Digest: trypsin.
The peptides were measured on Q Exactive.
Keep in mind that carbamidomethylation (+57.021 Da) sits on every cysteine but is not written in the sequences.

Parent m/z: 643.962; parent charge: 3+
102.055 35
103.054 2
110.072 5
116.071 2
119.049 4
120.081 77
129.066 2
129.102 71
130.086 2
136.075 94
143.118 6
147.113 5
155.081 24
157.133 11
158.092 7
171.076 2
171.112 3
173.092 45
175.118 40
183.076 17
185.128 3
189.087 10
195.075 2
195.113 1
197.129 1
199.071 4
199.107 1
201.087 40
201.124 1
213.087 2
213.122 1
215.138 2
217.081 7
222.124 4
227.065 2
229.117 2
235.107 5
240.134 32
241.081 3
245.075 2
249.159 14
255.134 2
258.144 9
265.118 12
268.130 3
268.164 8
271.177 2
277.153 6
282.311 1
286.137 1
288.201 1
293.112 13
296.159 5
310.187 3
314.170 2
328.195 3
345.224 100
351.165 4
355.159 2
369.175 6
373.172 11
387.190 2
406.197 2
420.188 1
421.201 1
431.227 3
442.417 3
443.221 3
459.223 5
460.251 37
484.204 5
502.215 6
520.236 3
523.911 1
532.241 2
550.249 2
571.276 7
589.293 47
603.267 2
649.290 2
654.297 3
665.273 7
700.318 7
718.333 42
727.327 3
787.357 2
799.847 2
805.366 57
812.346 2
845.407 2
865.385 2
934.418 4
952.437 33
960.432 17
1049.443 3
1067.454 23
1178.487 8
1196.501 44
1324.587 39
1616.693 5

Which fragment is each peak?
102.055 = a1, 120.081 = Imm-F, 136.075 = Imm-Y, 143.118 = int GI-CO, 157.133 = int AI-CO, 158.092 = y1-NH3, 171.112 = int GI, 173.092 = a2, 175.118 = y1, 183.076 = b2-H2O, 185.128 = int AI, 189.087 = int SE-CO, 199.071 = int SE-H2O, 201.087 = b2, 217.081 = int SE, 227.065 = int ED-H2O, 235.107 = int FS, 240.134 = int EK-H2O, 245.075 = int ED, 249.159 = int IY-CO, 258.144 = int EK, 265.118 = int YE-CO, 271.177 = y2-NH3, 277.153 = int IY, 286.137 = int DGI, 288.201 = y2, 293.112 = int YE, 296.159 = b3-H2O, 314.170 = b3, 328.195 = y3-NH3, 345.224 = y3, 355.159 = int KED-H2O, 373.172 = int KED, 406.197 = int IYE, 443.221 = y4-NH3, 459.223 = b4-H2O, 460.251 = y4, 502.215 = int EKED, 520.236 = int KEDF, 550.249 = int YEKE, 571.276 = y5-H2O, 589.293 = y5, 654.297 = y11-NH3^2, 700.318 = y6-H2O, 718.333 = y6, 727.327 = y12^2, 787.357 = y7-H2O, 799.847 = y13-H2O^2, 805.366 = y7, 845.407 = b7-H2O, 865.385 = y14^2, 934.418 = y8-H2O, 952.437 = y8, 960.432 = b8-H2O, 1049.443 = y9-H2O, 1067.454 = y9, 1178.487 = y10-H2O, 1196.501 = y10, 1324.587 = y11, 1616.693 = y13

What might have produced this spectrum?
#1 EAIYEKEDFSEEDGIR - confident, 99%

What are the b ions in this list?
b2 and b3.